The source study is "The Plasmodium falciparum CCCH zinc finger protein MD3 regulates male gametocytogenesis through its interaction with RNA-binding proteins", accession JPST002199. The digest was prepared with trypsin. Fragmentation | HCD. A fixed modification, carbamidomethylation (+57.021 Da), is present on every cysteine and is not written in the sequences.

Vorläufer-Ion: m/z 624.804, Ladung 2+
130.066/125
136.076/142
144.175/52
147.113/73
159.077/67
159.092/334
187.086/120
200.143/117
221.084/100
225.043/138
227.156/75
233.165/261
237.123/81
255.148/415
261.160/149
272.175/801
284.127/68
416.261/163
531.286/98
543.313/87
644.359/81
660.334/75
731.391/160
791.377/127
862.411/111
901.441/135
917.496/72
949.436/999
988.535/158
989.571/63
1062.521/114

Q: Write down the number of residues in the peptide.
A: 10 residues in total.

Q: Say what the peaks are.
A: [(416.261, "y3 +QLR"), (531.286, "y4 +D"), (660.334, "y5 +E"), (791.377, "y6 +M"), (862.411, "y7 +A"), (949.436, "y8 +S"), (1062.521, "y9 +I"), (272.175, "a2"), (159.077, "internal SA"), (159.092, "immonium W")]

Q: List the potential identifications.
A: WISAMEDQLR (confidence 0.99)

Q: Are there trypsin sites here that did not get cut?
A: No missed cleavages.

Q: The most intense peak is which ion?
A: The ion at m/z 949.436 is y8, corresponding to the last 8 residues (SAMEDQLR), charge 1+.

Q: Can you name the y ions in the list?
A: y3, y4, y5, y6, y7, y8 and y9.